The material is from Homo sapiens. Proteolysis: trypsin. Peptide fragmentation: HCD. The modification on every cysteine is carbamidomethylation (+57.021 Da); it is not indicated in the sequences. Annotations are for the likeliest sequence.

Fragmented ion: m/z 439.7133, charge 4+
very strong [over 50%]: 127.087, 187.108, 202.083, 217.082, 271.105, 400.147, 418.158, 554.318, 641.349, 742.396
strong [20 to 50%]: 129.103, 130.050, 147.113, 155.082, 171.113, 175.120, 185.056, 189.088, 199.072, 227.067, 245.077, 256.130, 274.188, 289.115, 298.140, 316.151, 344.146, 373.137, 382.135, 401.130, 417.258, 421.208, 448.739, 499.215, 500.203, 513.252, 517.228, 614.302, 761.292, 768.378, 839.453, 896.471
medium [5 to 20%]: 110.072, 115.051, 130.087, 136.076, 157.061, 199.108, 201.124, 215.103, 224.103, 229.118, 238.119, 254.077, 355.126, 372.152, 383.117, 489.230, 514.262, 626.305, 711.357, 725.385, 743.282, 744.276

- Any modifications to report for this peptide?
  No, none.

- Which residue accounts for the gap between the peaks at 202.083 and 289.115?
  Observed 87.032, residue mass 87.032, matched to serine (S).

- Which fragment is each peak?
  y1 +K (147.113) | y3 +NR (417.258) | y4 +H (554.318) | y5 +S (641.349) | y6 +T (742.396) | y7 +P (839.453) | y8 +G (896.471) | y8^2 (448.739) | b2 +SN (202.083) | b3 +S (289.115) | b4 +E (418.158) | b5 +V (517.228) | b7 +ED (761.292) | y1-18 (129.103) | y1-17 (130.087) | b2-17 (185.056) | b3-18 (271.105) | b4-18 (400.147) | b4-17 (401.130) | b5-18 (499.215) | b5-17 (500.203) | b7-18 (743.282) | b7-17 (744.276) | a5 (489.230) | internal-GP-28 (127.087) | internal-GP (155.082) | internal-PT-28 (171.113) | internal-DV-28 (187.108) | internal-TS (189.088) | internal-SE-18 (199.072) | internal-PT (199.108) | internal-EV-28 (201.124) | internal-DV (215.103) | internal-SE (217.082) | internal-ED-18 (227.067) | internal-EV (229.118) | internal-GPT-18 (238.119) | internal-ED (245.077) | internal-GPT (256.130) | internal-SEV-18 (298.140) | internal-SEV (316.151) | internal-VED (344.146) | imm. H (110.072)

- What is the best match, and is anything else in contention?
  SNSEVEDVGPTSHNRK (very strong)

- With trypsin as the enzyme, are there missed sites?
  The sequence shows 1: after R15.